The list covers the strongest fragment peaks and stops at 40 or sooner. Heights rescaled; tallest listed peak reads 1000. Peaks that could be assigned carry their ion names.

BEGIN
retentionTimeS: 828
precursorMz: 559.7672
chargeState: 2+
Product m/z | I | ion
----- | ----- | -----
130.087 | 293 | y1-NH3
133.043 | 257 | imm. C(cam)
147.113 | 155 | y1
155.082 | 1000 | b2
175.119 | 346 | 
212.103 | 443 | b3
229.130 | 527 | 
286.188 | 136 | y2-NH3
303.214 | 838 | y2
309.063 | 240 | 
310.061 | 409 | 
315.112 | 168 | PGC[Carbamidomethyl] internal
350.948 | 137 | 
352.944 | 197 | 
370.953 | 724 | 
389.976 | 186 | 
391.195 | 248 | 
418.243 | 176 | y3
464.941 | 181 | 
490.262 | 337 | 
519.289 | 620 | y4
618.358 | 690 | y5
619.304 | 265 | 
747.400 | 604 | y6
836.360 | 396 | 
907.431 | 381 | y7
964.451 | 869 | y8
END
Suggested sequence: GPGC[Carbamidomethyl]EVTDRK
Est. probability: 99%
Molecular formula: C44H75N15O17S
Bonds covered: 8 of 9
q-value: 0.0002
Organism: Equus caballus
Neutral mass: 1117.520 Da
Order not fixed by the main ion series: G1-P2

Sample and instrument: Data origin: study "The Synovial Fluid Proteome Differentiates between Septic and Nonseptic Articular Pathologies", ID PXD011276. Derived from Equus caballus. Protease for the digest: trypsin. Acquisition was done on Q Exactive.